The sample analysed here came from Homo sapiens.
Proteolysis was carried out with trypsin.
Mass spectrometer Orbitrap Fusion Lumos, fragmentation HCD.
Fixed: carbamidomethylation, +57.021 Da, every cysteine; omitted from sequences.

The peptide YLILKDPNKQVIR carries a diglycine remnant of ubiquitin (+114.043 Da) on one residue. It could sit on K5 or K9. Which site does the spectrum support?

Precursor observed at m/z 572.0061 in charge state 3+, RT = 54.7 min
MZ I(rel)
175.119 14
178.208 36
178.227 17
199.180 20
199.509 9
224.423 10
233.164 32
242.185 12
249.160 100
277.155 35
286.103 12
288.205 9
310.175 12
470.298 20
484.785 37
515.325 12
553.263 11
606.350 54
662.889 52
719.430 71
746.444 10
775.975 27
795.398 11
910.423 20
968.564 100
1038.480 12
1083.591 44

Modification site K9, peptide YLILKDPNK[GG]QVIR. ion(s): y7 2+ at 484.785, y7 at 968.564 and y8 at 1083.591 | fits: K9 | does not fit: K5.

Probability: 0.99
Fragment matches: 175.119: y1; 288.205: y2; 515.325: y4; 968.564: y7; 484.785: y7 2+; 1083.591: y8; 606.350: y9 2+; 662.889: y10 2+; 719.430: y11 2+; 775.975: y12 2+; 277.155: b2; 746.444: b6; 249.160: a2; 242.185: LK internal; 470.298: ILKD internal